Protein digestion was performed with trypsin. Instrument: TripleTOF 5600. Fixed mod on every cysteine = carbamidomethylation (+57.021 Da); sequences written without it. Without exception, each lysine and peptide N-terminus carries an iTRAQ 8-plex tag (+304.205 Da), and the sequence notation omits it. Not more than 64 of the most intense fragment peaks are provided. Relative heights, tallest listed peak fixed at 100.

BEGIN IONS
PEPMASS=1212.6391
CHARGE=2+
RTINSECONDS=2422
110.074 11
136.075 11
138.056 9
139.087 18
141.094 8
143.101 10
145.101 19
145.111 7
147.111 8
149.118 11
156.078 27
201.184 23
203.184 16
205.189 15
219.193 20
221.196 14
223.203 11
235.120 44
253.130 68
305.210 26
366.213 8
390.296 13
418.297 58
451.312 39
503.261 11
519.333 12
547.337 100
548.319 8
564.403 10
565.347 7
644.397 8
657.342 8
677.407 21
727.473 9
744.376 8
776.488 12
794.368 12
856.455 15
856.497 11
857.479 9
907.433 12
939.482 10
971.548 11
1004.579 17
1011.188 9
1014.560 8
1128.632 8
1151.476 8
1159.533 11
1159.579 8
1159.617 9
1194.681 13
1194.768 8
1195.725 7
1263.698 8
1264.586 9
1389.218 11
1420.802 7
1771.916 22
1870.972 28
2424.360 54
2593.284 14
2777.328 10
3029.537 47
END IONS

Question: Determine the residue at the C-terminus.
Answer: K = lysine.

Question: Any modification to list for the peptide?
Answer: Negative.

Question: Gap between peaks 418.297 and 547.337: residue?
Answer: Subtraction gives 129.040, which matches the residue mass of glutamate (E) (129.043).

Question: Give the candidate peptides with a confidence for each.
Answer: IEPPDTGLYYDEYLK [very high, 99%]

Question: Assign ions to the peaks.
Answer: y1 (451.312) | y2 (564.403) | y3 (727.473) | y4 (856.497) | y5 (971.548) | y13++ (939.482) | b1 (418.297) | b2 (547.337) | b3 (644.397) | b5 (856.455) | b7 (1014.560) | a1 (390.296) | imm. Y (136.075)

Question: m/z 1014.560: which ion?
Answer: Peak m/z 1014.560 -> b7: the first 7 residues (IEPPDTG), charge 1+.

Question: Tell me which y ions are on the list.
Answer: y1, y2, y3, y4, y5 and y13.

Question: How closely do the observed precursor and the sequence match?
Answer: The computed m/z is 1212.6434; the error is therefore -3.5 ppm.